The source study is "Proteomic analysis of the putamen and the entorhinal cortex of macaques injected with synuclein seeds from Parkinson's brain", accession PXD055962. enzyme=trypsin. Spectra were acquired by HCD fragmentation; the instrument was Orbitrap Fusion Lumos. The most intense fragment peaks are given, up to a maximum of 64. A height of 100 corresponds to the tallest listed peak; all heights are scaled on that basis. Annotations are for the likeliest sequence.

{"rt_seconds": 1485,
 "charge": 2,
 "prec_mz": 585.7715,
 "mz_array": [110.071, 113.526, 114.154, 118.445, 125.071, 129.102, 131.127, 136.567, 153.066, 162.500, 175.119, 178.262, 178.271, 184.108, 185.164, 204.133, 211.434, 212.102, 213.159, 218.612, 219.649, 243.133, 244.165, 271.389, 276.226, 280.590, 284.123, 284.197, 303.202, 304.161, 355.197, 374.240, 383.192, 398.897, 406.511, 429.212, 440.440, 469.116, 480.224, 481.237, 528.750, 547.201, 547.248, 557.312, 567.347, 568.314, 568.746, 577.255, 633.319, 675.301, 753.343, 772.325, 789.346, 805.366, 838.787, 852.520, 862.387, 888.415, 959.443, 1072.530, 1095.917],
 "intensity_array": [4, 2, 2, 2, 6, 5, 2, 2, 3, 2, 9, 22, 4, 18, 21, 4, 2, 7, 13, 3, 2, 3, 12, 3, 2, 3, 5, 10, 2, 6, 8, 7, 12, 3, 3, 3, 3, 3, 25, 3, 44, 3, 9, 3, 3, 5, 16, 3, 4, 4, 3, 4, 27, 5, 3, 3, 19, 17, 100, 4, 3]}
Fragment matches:
175.119  y1
184.108  a2
212.102  b2
243.133  int. LE
304.161  y2
480.224  y9++
528.750  y10++
577.255  prec-NH3++
633.319  y5
805.366  y7
862.387  y8
959.443  y9
Best candidate: NPPGGDSLEER
How sure: 99%
Modifications: none
Formula: C47H75N15O20
Theoretical neutral mass: 1169.5313 Da
Error: -2.4 ppm
Explained intensity: 46%
Residues whose order the peaks leave open: G5-D6, S7-E9